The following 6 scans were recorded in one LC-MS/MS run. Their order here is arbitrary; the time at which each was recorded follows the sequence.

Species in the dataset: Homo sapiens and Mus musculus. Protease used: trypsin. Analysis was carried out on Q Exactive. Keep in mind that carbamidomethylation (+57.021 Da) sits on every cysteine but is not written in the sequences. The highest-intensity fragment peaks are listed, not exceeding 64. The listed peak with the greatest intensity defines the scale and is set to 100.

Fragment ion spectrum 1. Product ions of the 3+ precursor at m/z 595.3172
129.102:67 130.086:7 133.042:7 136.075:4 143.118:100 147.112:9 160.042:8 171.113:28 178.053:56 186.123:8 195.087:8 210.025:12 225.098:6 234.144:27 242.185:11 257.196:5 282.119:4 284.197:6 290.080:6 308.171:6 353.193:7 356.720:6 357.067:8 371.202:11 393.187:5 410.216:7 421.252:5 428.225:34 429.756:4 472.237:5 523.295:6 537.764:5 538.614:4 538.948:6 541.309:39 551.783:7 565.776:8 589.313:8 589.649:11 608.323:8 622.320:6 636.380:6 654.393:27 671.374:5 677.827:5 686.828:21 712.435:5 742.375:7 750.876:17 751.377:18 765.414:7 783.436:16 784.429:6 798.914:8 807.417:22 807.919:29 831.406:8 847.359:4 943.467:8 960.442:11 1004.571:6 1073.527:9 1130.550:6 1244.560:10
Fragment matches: 147.112 [y1] | 234.144 [y2] | 371.202 [y3] | 428.225 [y4] | 541.309 [y5] | 654.393 [y6] | 783.436 [y7] | 943.467 [y8] | 472.237 [y8(2+)] | 1244.560 [y11] | 686.828 [y12(2+)] | 750.876 [y13(2+)] | 807.417 [y14(2+)] | 538.614 [y14(3+)] | 171.113 [b2] | 284.197 [b3] | 712.435 [b7] | 356.720 [b7(2+)] | 1130.550 [b10] | 565.776 [b10(2+)] | 622.320 [b11(2+)] | 129.102 [y1-H2O] | 130.086 [y1-NH3] | 353.193 [y3-H2O] | 410.216 [y4-H2O] | 523.295 [y5-H2O] | 636.380 [y6-H2O] | 677.827 [y12-H2O(2+)] | 143.118 [a2] | 589.313 [p-H2O(3+)] | 186.123 [int. KG] | 195.087 [int. GH] | 225.098 [int. HS] | 242.185 [int. LK] | 257.196 [int. KK] | 282.119 [int. GHS] | 290.080 [int. EC] | 308.171 [int. LGH] | 421.252 [int. LLGH] | 133.042 [immonium C(cam)] | 538.948 [y14(3+)+i] | 589.649 [p-H2O(3+)+i] | 751.377 [y13(2+)+i] | 807.919 [y14(2+)+i]
Leading candidate: GILKKGDECELLGHSK
Posterior probability: 99%
Recorded at 67.7 min

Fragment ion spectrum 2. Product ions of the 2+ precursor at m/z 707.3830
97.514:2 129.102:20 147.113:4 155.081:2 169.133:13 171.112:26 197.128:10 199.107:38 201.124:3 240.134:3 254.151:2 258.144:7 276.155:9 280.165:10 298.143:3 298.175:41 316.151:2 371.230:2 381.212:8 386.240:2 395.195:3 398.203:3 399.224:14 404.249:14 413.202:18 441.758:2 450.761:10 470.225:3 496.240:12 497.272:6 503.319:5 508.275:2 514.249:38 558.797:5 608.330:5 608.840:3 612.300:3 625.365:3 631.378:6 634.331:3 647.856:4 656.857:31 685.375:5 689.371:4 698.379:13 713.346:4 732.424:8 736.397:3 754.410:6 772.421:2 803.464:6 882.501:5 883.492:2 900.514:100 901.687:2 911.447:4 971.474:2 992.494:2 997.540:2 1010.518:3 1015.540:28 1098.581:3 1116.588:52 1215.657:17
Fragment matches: 147.113 [y1] | 276.155 [y2] | 404.249 [y3] | 503.319 [y4] | 631.378 [y6] | 732.424 [y7] | 803.464 [y8] | 900.514 [y9] | 450.761 [y9(2+)] | 1015.540 [y10] | 508.275 [y10(2+)] | 1116.588 [y11] | 558.797 [y11(2+)] | 1215.657 [y12] | 608.330 [y12(2+)] | 656.857 [y13(2+)] | 199.107 [b2] | 298.175 [b3] | 399.224 [b4] | 514.249 [b5] | 911.447 [b10] | 1010.518 [b11] | 634.331 [b13(2+)] | 129.102 [y1-H2O] | 258.144 [y2-H2O] | 386.240 [y3-H2O] | 882.501 [y9-H2O] | 883.492 [y9-NH3] | 441.758 [y9-H2O(2+)] | 997.540 [y10-H2O] | 1098.581 [y11-H2O] | 647.856 [y13-H2O(2+)] | 280.165 [b3-H2O] | 381.212 [b4-H2O] | 496.240 [b5-H2O] | 992.494 [b11-H2O] | 171.112 [a2] | 371.230 [a4] | 698.379 [p-H2O(2+)] | 169.133 [int. PV-CO] | 197.128 [int. PV] | 201.124 [int. VT] | 316.151 [int. VTD] | 398.203 [int. PATGA] | 413.202 [int. PVTD] | 497.272 [int. PATGAV]
Leading candidate: TPVTDPATGAVKEK
Posterior probability: 99%
Recorded at 45.5 min

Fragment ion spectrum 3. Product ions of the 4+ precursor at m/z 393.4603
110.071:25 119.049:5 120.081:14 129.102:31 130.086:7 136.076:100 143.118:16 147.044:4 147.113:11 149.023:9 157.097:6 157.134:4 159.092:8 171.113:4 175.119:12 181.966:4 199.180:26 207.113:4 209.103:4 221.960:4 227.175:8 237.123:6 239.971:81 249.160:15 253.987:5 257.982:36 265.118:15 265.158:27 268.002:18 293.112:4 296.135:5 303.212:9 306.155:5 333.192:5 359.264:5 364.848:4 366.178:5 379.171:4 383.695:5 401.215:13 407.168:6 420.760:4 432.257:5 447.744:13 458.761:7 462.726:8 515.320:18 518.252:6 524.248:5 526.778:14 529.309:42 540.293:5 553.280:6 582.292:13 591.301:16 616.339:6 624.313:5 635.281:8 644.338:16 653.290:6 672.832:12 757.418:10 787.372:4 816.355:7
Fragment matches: 147.113 [y1] | 303.212 [y2] | 432.257 [y3] | 529.309 [y4] | 265.158 [y4(2+)] | 644.338 [y5] | 757.418 [y6] | 447.744 [y7(2+)] | 526.778 [y9(2+)] | 591.301 [y10(2+)] | 672.832 [y11(2+)] | 227.175 [b2] | 129.102 [y1-H2O] | 130.086 [y1-NH3] | 582.292 [y10-H2O(2+)] | 199.180 [a2] | 265.118 [int. YE-CO] | 293.112 [int. YE] | 296.135 [int. GTH] | 366.178 [int. HLD] | 110.071 [immonium H] | 136.076 [immonium Y]
Leading candidate: ILYEGTHLDPERK
Posterior probability: 99%
Recorded at 65.0 min

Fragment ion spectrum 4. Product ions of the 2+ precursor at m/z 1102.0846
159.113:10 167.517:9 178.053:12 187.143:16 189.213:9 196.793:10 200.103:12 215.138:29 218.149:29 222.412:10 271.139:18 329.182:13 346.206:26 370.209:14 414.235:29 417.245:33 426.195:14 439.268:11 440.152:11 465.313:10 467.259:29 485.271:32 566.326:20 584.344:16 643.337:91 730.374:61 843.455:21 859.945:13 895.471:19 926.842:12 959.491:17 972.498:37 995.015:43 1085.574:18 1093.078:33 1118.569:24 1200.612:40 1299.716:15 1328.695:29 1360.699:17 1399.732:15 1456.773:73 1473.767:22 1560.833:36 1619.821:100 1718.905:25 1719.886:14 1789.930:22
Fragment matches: 218.149 [y2] | 346.206 [y3] | 417.245 [y4] | 643.337 [y6] | 730.374 [y7] | 843.455 [y8] | 972.498 [y9] | 1085.574 [y10] | 1200.612 [y11] | 1328.695 [y12] | 1399.732 [y13] | 1456.773 [y14] | 1619.821 [y15] | 1718.905 [y16] | 859.945 [y16(2+)] | 1789.930 [y17] | 895.471 [y17(2+)] | 959.491 [y18(2+)] | 995.015 [y19(2+)] | 215.138 [b2] | 414.235 [b4] | 485.271 [b5] | 584.344 [b6] | 1118.569 [b11] | 1360.699 [b13] | 1473.767 [b14] | 1560.833 [b15] | 329.182 [y3-NH3] | 467.259 [b5-H2O] | 566.326 [b6-H2O] | 187.143 [a2] | 1093.078 [p-H2O(2+)] | 200.103 [int. AQ] | 271.139 [int. AQA] | 370.209 [int. AQAV] | 426.195 [int. PEAQ]
Leading candidate: TIAQAVYGAKDIELSPEAQAK
Posterior probability: 99%
Recorded at 102.8 min

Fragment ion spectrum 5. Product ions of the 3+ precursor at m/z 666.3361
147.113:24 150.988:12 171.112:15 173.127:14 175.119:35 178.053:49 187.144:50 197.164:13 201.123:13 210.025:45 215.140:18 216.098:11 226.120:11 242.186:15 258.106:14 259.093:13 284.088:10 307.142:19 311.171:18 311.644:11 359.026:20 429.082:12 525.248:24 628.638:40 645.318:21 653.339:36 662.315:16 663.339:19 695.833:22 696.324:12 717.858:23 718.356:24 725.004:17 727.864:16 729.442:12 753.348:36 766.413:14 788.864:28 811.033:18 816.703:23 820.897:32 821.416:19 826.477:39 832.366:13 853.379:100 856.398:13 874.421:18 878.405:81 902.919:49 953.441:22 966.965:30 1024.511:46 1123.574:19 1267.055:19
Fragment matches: 147.113 [y1] | 307.142 [y2] | 525.248 [y4] | 653.339 [y5] | 1024.511 [y8] | 1123.574 [y9] | 663.339 [y11(2+)] | 727.864 [y12(2+)] | 820.897 [y14(2+)] | 878.405 [y15(2+)] | 628.638 [y16(3+)] | 242.186 [b2] | 874.421 [b8] | 856.398 [b8-H2O]
Leading candidate: LKDGEETTVEEIKAFCK
Posterior probability: 99%
Recorded at 94.8 min

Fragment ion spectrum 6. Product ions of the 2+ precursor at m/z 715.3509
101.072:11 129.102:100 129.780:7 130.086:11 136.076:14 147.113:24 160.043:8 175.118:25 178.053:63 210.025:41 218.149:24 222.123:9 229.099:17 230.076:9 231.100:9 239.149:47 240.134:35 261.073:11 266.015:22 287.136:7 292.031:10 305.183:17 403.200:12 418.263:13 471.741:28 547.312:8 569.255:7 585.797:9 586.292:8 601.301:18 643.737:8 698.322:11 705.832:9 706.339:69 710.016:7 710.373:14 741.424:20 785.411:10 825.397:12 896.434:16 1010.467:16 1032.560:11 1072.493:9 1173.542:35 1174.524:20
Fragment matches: 147.113 [y1] | 218.149 [y2] | 305.183 [y3] | 418.263 [y4] | 547.312 [y5] | 710.373 [y6] | 825.397 [y7] | 896.434 [y8] | 1010.467 [y9] | 1173.542 [y10] | 129.102 [y1-H2O] | 130.086 [y1-NH3] | 239.149 [b2-H2O] | 240.134 [b2-NH3] | 403.200 [b3-NH3] | 101.072 [a1] | 706.339 [p-H2O(2+)] | 136.076 [immonium Y]
Leading candidate: QKYNADYELSAK
Posterior probability: 99%
Recorded at 58.0 min